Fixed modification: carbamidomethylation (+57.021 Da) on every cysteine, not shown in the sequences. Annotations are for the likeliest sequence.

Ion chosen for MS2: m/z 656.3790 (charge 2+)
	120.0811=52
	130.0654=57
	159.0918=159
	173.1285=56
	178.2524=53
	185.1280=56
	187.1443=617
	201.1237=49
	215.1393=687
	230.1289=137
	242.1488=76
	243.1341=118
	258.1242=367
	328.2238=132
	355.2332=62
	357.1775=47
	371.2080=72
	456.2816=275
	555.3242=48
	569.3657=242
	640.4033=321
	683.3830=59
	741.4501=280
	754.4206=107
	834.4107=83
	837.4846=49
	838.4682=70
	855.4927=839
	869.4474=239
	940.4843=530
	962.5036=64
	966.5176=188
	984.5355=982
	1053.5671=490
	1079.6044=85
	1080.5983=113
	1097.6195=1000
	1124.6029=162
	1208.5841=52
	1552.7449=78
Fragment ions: 185.1280 y1, 187.1443 a2, 215.1393 b2, 242.1488 y2, 243.1341 int LE, 328.2238 b3, 355.2332 y3, 357.1775 int LEN, 456.2816 y4, 569.3657 y5, 640.4033 y6, 741.4501 y7, 837.4846 y8-H2O, 838.4682 b8-H2O, 855.4927 y8, 966.5176 y9-H2O, 984.5355 y9, 1079.6044 y10-H2O, 1080.5983 y10-NH3, 1097.6195 y10
Peptide call: TLLENTAITIGR[+10.0083]
Match confidence: confident
PTMs: a heavy SILAC label on R12
Chemical formula: C50[13C]6H100N12[15N]4O19
Precursor error: +0.1 ppm
Matched intensity: 68%
Bond coverage: 10 of 11
Protein's organism: Homo sapiens
Order taken from the database: T1-L2

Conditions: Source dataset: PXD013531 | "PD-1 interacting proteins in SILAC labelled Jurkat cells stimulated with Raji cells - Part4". The analysed material came from Homo sapiens. The study identifies proteins that interact with PD-1 in Jurkat T cells expressing Twin-Strep-tagged PD-1 after contact with SILAC heavy-labelled Raji B cells, expressing or lacking PD-L1, that present the superantigen SEE. Cells were analysed before stimulation and after 2 min of stimulation, in three independent replicates. Conditions of this sample: strain: Jurkat T cells with heavy-labelled Raji B cells; material: PD-1-OST affinity-purified complexes from cell lysate; extract: Strep-Tactin affinity purification. Proteolysis: trypsin. Mass spectrometer used: Orbitrap Fusion Lumos. Where isotope peaks gave a fragment's charge, it was converted to its singly charged m/z.